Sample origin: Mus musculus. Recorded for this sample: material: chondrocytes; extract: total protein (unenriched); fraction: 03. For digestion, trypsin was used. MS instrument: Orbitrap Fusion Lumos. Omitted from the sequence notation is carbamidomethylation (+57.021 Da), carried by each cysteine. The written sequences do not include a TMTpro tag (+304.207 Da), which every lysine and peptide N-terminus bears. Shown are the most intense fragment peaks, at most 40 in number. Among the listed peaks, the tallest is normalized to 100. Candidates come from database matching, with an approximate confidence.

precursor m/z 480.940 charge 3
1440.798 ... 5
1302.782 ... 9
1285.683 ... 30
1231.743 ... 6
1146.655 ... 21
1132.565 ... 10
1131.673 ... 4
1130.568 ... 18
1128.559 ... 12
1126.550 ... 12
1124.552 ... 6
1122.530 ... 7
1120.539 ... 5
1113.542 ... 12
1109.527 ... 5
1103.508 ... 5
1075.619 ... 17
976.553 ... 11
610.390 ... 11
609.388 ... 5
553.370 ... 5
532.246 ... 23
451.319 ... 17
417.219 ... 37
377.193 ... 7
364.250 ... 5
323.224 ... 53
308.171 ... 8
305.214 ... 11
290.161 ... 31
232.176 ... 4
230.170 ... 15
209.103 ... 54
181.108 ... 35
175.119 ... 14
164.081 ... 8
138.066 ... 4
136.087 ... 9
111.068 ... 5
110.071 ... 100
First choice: KGDDQNR
Est. probability: 90%
Modifications: only the fixed ones; Elemental formula: C47[13C]14H103N15[15N]4O20; Cleavages seen: 3 of 6; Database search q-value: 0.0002; Protein's organism: Mus musculus; Precursor neutral mass: 1439.798 Da
Matched peaks: 175.119 is y(1) | 417.219 is y(3) | 532.246 is y(4) | 1440.798 is p | 305.214 is tag ion